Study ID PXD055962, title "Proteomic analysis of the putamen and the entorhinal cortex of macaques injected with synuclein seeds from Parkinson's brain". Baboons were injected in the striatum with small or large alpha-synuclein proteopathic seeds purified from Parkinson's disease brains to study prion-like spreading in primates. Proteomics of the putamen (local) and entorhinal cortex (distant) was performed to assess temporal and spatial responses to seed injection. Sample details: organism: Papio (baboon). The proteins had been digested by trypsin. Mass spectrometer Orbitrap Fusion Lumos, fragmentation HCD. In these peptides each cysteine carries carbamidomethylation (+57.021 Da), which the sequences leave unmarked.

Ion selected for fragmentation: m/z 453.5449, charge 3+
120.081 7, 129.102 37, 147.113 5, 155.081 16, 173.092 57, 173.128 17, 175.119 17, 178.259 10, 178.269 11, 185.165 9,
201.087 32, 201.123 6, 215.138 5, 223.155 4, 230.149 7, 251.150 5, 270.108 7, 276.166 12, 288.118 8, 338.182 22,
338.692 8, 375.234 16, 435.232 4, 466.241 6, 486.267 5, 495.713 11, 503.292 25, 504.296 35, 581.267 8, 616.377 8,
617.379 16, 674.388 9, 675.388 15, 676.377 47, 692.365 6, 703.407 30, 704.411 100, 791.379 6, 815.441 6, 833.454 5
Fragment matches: imm F at 120.08; y1 at 175.12; a2 at 223.16; b2 at 251.15; y2 at 338.18; y3 at 466.24; y4 at 581.27
Peptide: HLEFNHDQYR (prob. 90%)
Chemical formula: C60H83N19O18
Monoisotopic mass: 1357.6163 Da
Precursor error: -2.6 ppm
Matched intensity: 10%
Bond coverage: 5 of 9
Neutral mass: 1357.613 Da
Stretches of unproven order: H1-L2, E3-H6
Probably mixed in: AESLQVTR, charge 2, m/z 452.25; its peaks: b2 at 201.09; y2 at 276.17; b3 at 288.12; y3 at 375.23; y4 at 503.29; y5 at 616.38; y6 at 703.41